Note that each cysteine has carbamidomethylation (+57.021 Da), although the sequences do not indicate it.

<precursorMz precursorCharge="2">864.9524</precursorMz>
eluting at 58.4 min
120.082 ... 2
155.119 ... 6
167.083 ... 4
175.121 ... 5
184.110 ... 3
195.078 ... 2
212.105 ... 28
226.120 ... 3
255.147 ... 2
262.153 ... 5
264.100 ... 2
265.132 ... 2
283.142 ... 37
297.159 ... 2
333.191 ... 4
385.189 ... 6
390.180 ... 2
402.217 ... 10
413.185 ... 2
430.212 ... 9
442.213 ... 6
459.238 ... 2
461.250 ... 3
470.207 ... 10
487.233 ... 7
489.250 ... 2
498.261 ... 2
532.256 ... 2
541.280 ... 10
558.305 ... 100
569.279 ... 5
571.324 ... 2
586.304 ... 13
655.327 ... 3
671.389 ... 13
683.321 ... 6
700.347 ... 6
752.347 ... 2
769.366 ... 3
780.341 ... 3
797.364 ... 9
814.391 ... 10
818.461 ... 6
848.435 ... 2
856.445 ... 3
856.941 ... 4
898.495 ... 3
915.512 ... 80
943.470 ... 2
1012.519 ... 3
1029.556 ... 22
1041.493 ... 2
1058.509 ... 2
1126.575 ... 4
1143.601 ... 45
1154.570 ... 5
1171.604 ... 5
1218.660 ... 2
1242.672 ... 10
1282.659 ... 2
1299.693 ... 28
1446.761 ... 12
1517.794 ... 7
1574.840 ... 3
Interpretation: PNAFGVNNPFLPQASR
Certainty: 99%
Modifications: none
Elemental formula: C78H117N23O22
Theoretical neutral mass: 1727.8744 Da
Precursor error: +9.2 ppm
Intensity explained: 92%
Bonds covered: 14 of 15
Measured neutral mass: 1727.890 Da
Order taken from the database: P1-N2
Annotated peaks:
120.082  imm(F)
175.121  y(1)
184.110  a(2)
195.078  b(2)-NH3
212.105  b(2)
226.120  int(PQ)
255.147  a(3)
262.153  y(2)
265.132  b(3)-H2O
283.142  b(3)
297.159  int(PQA)
333.191  y(3)
385.189  int(GVNN)
390.180  int(NAFG)
402.217  a(4)
413.185  b(4)-NH3
430.212  b(4)
459.238  a(5)
461.250  y(4)
470.207  b(5)-NH3
487.233  b(5)
541.280  y(5)-NH3
558.305  y(5)
569.279  b(6)-NH3
586.304  b(6)
671.389  y(6)
683.321  b(7)-NH3
700.347  b(7)
797.364  b(8)-NH3
814.391  b(8)
818.461  y(7)
856.445  p-NH3^2
856.941  p-NH3^2+i
915.512  y(8)
1029.556  y(9)
1041.493  b(10)-NH3
1058.509  b(10)
1126.575  y(10)-NH3
1143.601  y(10)
1154.570  b(11)-NH3
1171.604  b(11)
1242.672  y(11)
1282.659  y(12)-NH3
1299.693  y(12)
1446.761  y(13)
1517.794  y(14)

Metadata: Taxon: Homo sapiens. Tandem mass spectra were obtained by HCD.